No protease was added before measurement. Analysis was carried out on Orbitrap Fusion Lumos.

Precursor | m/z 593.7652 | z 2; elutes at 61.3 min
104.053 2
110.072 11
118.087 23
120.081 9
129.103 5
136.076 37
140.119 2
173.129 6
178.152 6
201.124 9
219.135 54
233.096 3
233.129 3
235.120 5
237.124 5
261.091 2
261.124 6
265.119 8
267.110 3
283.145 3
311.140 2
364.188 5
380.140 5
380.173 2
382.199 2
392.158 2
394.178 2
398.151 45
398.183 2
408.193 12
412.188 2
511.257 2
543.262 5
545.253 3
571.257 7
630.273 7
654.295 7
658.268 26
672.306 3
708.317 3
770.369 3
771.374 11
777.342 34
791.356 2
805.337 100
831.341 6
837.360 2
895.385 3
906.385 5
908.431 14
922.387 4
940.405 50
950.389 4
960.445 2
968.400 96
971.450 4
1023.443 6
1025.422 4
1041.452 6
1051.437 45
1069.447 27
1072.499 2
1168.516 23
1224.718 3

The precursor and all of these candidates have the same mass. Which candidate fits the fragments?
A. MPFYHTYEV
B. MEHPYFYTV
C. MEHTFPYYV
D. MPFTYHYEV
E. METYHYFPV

It's B: MEHPYFYTV. Compare the matched b and y ions: 4 for A, 9 for B, 5 for C, 4 for D and 3 for E.

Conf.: 99%
Explained peaks:
805.337,b6
968.400,b7
219.135,y2
940.405,a7
398.151,b3
1051.437,b8-H2O
136.076,immonium Y
777.342,a6
1069.447,b8
658.268,b5
118.087,y1
908.431,y7-H2O
408.193,int. PYF
110.072,immonium H
771.374,y6-H2O
120.081,immonium F
201.124,y2-H2O
265.119,int. YT
571.257,int. PYFY
630.273,a5
261.124,int. PY
1041.452,a8
364.188,y3-H2O
235.120,int. HP
380.140,b3-H2O
237.124,int. YT-CO
950.389,b7-H2O
283.145,int. YF-CO
233.129,int. PY-CO
672.306,int. PYFYT
267.110,int. EH
233.096,a2
545.253,int. HPYF
104.053,immonium M
511.257,y4-H2O
398.183,int. HPY
311.140,int. YF
261.091,b2
382.199,y3
412.188,int. FYT
394.178,int. FYT-H2O